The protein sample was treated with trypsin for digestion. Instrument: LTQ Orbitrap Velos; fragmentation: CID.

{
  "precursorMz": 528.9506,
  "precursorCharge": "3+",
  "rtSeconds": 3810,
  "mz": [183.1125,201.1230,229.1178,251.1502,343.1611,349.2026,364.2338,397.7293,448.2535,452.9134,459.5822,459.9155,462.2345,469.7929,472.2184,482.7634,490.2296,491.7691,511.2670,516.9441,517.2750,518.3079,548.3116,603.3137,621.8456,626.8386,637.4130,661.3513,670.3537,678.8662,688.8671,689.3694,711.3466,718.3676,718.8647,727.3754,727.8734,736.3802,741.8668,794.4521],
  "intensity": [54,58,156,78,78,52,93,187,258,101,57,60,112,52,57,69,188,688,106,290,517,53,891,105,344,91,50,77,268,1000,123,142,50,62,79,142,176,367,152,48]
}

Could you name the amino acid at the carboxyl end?
Residue: lysine (K).

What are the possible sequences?
LDNFISTPHIGAATK
P(correct): 0.99

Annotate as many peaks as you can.
201.1230  a2
229.1178  b2
251.1502  int(HI)
343.1611  b3
349.2026  y7(2+)
397.7293  y8(2+)
448.2535  y9(2+)
452.9134  y13(3+)
462.2345  a4
472.2184  b4-18
482.7634  y10-18(2+)
490.2296  b4
491.7691  y10(2+)
548.3116  y11(2+)
603.3137  b5
621.8456  y12(2+)
670.3537  y13-17(2+)
678.8662  y13(2+)
727.3754  y14-18(2+)
727.8734  y14-17(2+)
736.3802  y14(2+)
794.4521  y8